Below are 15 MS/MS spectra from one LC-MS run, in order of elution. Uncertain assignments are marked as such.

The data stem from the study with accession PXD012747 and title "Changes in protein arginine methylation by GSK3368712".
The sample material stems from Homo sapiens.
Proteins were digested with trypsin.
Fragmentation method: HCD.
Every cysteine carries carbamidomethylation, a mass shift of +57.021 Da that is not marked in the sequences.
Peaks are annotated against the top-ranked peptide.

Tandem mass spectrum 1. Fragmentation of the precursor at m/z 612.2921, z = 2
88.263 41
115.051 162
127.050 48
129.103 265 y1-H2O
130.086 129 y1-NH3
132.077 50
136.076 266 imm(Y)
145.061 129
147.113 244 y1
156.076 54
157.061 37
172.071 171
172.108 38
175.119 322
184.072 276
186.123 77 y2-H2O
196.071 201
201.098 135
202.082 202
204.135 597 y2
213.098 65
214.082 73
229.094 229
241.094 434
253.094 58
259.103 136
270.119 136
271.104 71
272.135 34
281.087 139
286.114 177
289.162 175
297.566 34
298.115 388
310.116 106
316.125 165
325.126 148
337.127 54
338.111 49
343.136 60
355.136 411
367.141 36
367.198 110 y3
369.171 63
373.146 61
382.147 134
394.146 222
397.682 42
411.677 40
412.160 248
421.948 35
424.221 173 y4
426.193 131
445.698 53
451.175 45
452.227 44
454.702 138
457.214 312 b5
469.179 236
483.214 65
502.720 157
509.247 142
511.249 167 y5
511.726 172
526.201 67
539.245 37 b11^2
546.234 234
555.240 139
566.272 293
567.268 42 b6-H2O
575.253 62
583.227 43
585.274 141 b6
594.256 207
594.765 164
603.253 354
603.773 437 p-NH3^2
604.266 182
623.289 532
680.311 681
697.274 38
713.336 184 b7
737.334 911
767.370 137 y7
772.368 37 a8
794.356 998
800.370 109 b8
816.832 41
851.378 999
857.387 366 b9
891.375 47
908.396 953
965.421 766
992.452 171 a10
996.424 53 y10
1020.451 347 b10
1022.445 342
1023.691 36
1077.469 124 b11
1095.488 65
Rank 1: GR(me)GGDQQSGYGK
Posterior probability: 0.99
Alternatives: none
Matched intensity: 23%; Protein match: Isoform 3 of Heterogeneous nuclear ribonucleoprotein D0 (HNRNPD, Q14103-3); Order taken from the database: G1-R2, G3-D5

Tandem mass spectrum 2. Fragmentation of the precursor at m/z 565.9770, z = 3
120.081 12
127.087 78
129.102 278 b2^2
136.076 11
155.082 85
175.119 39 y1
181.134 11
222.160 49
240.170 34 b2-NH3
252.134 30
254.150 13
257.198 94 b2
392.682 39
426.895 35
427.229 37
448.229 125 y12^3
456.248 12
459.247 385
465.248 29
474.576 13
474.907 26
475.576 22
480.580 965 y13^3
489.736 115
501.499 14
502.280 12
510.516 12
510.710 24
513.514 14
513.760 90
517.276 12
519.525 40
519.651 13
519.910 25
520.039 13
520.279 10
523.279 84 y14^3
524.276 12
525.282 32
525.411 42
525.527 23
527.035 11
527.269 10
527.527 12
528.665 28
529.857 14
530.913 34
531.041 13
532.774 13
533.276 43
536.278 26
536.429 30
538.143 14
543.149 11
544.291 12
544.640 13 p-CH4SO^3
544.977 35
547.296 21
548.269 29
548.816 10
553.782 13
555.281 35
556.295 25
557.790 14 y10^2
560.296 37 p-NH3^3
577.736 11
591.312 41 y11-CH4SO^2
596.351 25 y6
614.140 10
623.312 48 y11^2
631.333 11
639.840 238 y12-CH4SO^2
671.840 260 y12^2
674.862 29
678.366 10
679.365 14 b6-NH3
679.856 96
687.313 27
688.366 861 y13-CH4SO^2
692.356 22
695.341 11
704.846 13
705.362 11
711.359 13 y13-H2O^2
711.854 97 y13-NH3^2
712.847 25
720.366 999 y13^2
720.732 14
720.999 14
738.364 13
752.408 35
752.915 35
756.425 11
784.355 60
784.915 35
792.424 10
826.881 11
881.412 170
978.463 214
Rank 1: KKPPMNSM(ox)R(me)GGLPPR
Posterior probability: 0.85
Alternatives: none
Matched intensity: 61%; Protein match: RNA-binding protein EWS (EWSR1, Q01844); Order taken from the database: N6-R9, G10-P14
Probable co-eluting peptide: GPPPPPGDENR (2+, m/z 566.77): 155.08 b2, 252.13 b3, 784.36 y7, 881.41 y8, 978.46 y9

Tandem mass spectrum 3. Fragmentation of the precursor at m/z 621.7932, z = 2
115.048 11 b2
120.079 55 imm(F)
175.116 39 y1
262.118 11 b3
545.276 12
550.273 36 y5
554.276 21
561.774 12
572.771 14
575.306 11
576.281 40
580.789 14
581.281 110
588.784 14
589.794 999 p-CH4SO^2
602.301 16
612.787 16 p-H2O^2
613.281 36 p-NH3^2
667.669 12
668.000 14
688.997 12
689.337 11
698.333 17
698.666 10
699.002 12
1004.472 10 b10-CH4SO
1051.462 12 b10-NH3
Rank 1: GGFNM(ox)R(me)GGNFR
Posterior probability: 0.90
Alternatives: none
Matched intensity: 78%; Protein match: Heterogeneous nuclear ribonucleoprotein U (HNRNPU, Q00839); Order taken from the database: N4-R6, G7-F10

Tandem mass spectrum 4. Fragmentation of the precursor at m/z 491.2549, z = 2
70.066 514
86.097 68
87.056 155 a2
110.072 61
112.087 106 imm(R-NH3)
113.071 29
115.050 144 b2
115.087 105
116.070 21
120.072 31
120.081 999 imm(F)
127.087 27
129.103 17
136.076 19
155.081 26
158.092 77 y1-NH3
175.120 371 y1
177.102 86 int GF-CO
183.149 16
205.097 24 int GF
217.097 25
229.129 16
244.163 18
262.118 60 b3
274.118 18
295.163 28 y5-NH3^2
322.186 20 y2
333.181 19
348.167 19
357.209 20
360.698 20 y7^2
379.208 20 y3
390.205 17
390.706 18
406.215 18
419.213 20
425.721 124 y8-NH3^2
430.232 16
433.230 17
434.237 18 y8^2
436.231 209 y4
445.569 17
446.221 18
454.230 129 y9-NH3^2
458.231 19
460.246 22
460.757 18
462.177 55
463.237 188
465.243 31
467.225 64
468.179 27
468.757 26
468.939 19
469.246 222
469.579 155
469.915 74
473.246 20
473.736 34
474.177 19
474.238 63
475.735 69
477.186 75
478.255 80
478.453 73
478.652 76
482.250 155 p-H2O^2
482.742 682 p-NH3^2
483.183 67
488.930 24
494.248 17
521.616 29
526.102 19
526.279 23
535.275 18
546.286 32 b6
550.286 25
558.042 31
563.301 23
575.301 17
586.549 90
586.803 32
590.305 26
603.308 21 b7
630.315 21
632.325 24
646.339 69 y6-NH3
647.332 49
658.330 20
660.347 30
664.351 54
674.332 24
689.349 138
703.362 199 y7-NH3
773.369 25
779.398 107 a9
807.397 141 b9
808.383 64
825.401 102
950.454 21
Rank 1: GGFGGR(me)GGFR
Posterior probability: 0.95
Alternatives: none
Matched intensity: 52%; Protein match: Nucleolin (NCL, P19338); Order taken from the database: G4-R6

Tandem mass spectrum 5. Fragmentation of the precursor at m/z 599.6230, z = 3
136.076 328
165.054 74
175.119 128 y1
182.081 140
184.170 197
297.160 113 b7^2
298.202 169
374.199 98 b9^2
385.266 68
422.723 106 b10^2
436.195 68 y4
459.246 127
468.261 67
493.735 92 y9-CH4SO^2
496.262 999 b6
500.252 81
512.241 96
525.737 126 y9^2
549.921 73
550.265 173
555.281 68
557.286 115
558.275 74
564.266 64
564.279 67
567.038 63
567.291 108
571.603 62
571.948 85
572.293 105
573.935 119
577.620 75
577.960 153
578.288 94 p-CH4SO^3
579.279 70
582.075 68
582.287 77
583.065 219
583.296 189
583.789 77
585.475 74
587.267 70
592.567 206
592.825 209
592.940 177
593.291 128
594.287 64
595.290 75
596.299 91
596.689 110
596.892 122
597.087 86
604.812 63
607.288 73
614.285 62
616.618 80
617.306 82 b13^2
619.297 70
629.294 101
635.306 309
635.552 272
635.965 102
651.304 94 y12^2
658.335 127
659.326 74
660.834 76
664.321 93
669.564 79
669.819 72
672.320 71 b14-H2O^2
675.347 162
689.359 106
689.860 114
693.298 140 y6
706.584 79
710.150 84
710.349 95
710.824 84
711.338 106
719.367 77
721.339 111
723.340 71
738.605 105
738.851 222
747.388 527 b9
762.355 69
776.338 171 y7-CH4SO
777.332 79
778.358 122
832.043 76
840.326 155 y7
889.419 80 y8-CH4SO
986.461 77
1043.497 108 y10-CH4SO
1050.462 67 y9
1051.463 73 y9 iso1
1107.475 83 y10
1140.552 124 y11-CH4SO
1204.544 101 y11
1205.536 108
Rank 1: R(me)GGPGGPPGPLM(ox)EQM(ox)GGR
Posterior probability: 0.99
Alternatives: none
Matched intensity: 30%; Protein match: RNA-binding protein EWS (EWSR1, Q01844); Order taken from the database: R1-G6, M15-G17

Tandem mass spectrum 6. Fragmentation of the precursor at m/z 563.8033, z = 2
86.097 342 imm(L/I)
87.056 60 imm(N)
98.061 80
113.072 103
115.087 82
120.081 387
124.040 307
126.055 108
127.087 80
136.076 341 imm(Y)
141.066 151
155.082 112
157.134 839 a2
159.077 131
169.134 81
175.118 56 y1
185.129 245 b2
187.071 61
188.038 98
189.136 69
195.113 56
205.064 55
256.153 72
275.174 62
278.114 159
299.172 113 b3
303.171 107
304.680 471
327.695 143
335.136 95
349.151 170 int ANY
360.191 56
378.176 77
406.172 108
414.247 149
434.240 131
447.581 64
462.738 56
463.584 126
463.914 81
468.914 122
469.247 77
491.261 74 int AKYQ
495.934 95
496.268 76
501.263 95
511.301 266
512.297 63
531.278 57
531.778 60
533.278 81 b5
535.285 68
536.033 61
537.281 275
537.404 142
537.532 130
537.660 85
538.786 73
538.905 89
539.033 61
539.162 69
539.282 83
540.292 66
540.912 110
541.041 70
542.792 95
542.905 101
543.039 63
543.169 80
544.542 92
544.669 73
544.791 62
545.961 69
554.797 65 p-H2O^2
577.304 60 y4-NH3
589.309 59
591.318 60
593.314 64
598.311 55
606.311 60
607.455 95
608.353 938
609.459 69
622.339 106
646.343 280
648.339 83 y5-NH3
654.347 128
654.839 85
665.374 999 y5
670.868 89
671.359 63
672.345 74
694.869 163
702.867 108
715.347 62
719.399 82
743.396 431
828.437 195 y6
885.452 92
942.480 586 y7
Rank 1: LANYAKYQR
Posterior probability: 0.90
Alternatives: none
Matched intensity: 30%; Protein match: Ceramide synthase 5 (CERS5, Q8N5B7); Order taken from the database: L1-A2, K6-Q8

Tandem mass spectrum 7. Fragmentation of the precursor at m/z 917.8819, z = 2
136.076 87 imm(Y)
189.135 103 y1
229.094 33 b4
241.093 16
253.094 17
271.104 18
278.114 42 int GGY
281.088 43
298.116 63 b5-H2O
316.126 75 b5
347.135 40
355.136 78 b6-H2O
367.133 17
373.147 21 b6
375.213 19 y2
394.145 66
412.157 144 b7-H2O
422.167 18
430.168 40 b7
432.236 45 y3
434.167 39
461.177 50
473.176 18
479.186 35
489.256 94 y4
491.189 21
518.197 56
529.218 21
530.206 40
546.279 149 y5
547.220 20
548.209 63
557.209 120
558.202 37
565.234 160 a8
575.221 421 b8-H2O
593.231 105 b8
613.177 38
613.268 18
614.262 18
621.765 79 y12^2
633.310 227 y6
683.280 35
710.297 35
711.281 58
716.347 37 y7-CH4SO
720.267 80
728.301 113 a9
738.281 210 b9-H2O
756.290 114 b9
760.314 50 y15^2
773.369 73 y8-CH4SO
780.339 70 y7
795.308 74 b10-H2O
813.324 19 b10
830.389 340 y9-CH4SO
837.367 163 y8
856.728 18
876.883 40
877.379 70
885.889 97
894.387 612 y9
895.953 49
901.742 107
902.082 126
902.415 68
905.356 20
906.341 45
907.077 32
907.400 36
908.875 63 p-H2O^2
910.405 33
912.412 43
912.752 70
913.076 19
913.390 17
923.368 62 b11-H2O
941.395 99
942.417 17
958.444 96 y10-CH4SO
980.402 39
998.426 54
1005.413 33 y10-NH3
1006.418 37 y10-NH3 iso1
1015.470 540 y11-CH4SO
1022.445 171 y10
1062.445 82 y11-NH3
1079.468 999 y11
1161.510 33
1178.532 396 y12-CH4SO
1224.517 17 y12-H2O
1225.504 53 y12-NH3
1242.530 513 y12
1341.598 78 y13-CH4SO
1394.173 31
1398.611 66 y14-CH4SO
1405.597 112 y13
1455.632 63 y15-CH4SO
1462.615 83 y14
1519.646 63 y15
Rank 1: GGGGSGGYYGQGGM(ox)SGGGWR(me)
Posterior probability: 0.99
Alternatives: none
Matched intensity: 77%; Protein match: Heterogeneous nuclear ribonucleoprotein H3 (HNRNPH3, P31942); Order taken from the database: none

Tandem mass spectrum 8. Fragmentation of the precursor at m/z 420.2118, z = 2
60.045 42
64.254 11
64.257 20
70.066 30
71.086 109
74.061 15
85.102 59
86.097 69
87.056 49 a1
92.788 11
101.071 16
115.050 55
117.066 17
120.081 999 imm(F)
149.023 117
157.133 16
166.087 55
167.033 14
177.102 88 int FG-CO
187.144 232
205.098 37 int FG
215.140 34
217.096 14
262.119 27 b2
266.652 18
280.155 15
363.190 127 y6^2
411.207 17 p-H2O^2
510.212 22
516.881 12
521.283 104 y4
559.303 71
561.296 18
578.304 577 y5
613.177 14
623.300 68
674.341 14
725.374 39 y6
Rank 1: NFGM(ox)GK(me)R
Posterior probability: 0.40
Alternatives: NFGM(ox)GKR(me), 0.30
Too few site-determining ions to place the modification firmly.

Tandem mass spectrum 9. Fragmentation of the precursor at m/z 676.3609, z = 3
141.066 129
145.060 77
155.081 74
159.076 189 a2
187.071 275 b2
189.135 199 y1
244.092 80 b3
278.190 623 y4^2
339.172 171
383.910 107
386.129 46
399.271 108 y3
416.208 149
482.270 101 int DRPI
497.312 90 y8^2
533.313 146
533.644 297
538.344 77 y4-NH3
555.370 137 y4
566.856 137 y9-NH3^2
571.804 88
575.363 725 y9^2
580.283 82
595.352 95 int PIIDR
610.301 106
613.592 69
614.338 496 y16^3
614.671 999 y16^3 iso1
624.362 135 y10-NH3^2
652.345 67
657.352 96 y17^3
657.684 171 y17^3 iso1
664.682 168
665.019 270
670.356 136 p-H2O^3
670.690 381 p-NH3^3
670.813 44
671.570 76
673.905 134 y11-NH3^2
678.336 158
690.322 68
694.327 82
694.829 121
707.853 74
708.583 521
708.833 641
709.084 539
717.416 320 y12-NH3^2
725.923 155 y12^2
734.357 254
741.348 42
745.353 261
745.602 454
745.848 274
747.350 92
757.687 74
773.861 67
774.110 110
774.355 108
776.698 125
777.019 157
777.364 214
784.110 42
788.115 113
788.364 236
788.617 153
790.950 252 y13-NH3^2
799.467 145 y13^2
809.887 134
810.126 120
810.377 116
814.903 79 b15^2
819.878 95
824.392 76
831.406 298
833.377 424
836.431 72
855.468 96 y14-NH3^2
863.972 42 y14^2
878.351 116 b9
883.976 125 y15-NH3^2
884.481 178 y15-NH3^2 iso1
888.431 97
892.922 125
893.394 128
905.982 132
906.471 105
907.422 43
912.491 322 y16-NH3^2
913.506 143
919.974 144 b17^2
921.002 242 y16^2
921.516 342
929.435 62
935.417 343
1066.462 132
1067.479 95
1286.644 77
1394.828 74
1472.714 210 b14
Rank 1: GEGGEFSVDRPIIDRPIR(me)
Posterior probability: 0.99
Alternatives: none
Matched intensity: 43%; Protein match: SERPINE1 mRNA-binding protein 1 (SERBP1, Q8NC51); Order taken from the database: S7-D9, P11-D14, P16-I17

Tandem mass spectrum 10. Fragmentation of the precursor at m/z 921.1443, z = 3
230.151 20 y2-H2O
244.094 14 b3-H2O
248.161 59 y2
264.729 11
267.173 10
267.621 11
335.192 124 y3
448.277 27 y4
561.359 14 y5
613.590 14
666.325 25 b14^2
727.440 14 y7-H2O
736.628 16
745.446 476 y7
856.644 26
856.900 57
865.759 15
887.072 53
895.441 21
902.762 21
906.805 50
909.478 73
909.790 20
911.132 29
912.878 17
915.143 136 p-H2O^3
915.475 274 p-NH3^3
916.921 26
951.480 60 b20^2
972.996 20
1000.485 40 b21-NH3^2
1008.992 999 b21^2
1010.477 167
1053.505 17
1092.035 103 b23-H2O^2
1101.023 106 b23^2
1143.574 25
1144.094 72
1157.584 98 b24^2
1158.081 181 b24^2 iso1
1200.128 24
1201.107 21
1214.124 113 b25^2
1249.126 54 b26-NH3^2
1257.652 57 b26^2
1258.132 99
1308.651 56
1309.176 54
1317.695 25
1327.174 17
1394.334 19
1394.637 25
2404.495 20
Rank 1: SSSMSVTGGR(me)GGPRPVSSSIDPSLLSTK
Posterior probability: 0.45
Alternatives: SSSMSVTGGRGGPR(me)PVSSSIDPSLLSTK, 0.45
Too few site-determining ions to place the modification firmly.
Protein match: Neuron navigator 1 (NAV1, Q8NEY1)

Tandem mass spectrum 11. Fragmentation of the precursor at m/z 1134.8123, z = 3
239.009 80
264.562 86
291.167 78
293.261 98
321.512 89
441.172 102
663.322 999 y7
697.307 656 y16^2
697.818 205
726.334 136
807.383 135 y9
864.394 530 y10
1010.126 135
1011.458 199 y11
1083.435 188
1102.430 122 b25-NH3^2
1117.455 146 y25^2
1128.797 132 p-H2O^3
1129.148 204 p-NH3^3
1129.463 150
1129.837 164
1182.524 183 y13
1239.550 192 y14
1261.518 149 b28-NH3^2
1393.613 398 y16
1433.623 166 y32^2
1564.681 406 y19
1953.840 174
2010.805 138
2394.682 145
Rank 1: GGSDGYGSGR(me)GFGDGYNGYGGGPGGGNFGGSPGYGGGR
Posterior probability: 0.90
Alternatives: none
Matched intensity: 70%; Protein match: Heterogeneous nuclear ribonucleoproteins A2/B1 (HNRNPA2B1, P22626); Order taken from the database: G1-Y6, G7-G13, D14-Y19, P23-G24, G26-N27, G30-S31, P32-R38

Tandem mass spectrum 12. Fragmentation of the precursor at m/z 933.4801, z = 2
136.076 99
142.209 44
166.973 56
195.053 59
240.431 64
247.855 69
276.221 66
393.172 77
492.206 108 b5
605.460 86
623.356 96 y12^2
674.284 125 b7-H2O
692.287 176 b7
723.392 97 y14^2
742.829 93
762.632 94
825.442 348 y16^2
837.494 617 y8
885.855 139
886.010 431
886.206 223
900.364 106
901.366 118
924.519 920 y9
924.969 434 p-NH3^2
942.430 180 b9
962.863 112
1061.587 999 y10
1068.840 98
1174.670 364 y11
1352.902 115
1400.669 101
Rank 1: TDGFAEAIHSPQVAGVPR(me)
Posterior probability: 0.90
Alternatives: none
Matched intensity: 66%; Protein match: Nucleoprotein TPR (TPR, P12270); Order taken from the database: T1-D2, G3-F4, P11-R18

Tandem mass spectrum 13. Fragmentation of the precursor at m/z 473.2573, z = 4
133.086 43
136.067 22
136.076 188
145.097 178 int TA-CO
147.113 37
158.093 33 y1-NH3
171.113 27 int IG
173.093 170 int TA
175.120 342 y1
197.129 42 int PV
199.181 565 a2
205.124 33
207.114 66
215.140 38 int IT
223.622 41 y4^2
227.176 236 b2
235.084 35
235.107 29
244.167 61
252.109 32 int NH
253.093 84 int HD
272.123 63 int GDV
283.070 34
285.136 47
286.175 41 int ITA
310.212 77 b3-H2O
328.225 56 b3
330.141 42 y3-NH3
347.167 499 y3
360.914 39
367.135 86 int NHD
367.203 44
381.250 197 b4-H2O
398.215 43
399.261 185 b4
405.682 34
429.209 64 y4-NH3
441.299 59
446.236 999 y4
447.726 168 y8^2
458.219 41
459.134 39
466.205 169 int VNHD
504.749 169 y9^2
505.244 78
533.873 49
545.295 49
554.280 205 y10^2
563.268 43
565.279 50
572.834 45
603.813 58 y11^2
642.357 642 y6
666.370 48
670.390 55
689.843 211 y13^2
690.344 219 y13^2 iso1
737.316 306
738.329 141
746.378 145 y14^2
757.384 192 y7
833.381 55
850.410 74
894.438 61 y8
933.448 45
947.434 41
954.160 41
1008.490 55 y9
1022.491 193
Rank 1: LITAIGDVVNHDPVVGDR
Posterior probability: 0.99
Alternatives: none
Matched intensity: 74%; Protein match: Glycogen phosphorylase, muscle form (PYGM, P00489); Order taken from the database: G6-D7, P13-V14, G16-D17

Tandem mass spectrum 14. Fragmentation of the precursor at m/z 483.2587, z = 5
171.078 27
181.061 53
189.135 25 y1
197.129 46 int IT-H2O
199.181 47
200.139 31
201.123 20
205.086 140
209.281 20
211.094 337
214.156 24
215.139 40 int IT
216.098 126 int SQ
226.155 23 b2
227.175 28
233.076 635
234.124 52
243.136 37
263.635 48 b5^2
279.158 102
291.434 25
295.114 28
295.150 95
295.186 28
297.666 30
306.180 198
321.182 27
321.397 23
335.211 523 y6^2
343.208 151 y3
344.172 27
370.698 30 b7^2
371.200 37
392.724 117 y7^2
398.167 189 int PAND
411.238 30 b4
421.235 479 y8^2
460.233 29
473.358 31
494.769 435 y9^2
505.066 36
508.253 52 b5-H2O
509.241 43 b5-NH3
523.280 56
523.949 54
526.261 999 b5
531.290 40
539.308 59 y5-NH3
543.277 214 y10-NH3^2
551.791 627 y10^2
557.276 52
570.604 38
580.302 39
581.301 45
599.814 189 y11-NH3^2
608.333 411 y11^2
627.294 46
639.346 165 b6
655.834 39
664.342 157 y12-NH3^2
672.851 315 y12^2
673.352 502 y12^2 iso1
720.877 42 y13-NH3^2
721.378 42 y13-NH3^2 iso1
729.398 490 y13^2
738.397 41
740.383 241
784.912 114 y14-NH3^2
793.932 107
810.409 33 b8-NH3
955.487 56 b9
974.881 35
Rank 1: KPANDITSQLEINFGDLGRPGR(me)
Posterior probability: 0.90
Alternatives: KPANDITSQLEINFGDLGR(me)PGR, 0.05
Too few site-determining ions to place the modification firmly.
Matched intensity: 69%; Protein match: SERPINE1 mRNA-binding protein 1 (SERBP1, Q8NC51); Order taken from the database: K1-P2, A3-N4, S8-Q9, L17-R19, P20-G21

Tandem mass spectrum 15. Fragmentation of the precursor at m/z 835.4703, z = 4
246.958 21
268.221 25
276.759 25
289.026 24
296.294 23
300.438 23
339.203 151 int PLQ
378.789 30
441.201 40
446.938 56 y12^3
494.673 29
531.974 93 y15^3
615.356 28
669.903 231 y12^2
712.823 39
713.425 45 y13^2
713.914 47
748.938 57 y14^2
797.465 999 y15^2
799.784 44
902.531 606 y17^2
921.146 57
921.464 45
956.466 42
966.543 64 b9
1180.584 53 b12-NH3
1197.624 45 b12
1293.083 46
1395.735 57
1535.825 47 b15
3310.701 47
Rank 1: ILEGPQQSLSGSPLQPIPASPPPQIPPGLR(me)PR
Posterior probability: 0.55
Alternatives: ILEGPQQSLSGSPLQPIPASPPPQIPPGLRPR(me), 0.05
Too few site-determining ions to place the modification firmly.